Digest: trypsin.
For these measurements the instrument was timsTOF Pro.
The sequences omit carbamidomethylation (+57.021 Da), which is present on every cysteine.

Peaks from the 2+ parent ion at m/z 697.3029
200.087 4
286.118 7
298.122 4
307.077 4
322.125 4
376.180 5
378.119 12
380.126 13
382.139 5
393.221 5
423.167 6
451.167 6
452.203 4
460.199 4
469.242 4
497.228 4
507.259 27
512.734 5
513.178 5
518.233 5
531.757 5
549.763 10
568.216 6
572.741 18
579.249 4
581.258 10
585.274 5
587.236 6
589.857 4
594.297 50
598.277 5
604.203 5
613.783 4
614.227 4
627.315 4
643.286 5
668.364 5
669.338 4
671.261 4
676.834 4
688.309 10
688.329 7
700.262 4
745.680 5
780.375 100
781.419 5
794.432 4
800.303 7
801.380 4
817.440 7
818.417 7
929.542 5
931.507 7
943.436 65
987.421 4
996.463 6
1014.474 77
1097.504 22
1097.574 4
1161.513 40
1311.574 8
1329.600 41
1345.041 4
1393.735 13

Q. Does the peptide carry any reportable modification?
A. Yes, the following: oxidation on M3.

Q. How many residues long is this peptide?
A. 11 residues.

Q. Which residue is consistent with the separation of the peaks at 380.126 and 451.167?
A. The gap comes to 71.041. The residue that fits is alanine (A), residue mass 71.037.

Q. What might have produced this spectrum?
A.
- TMM[Oxidation]AYWSNFAR: secure

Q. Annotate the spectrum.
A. 393.221 (y3+), 507.259 (y4+), 594.297 (y5+), 780.375 (y6+), 943.436 (y7+), 1014.474 (y8+), 1161.513 (y9+), 581.258 (y9++), 380.126 (b3+), 451.167 (b4+), 614.227 (b5+), 800.303 (b6+), 996.463 (y8-H2O+), 1097.504 (y9-CH4SO+), 572.741 (y9-NH3++), 423.167 (a4+), 382.139 (int M[Oxidation]AY), 513.178 (int MM[Oxidation]AY), 568.216 (int M[Oxidation]AYW)

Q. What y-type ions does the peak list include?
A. y3, y4, y5, y6, y7, y8 and y9.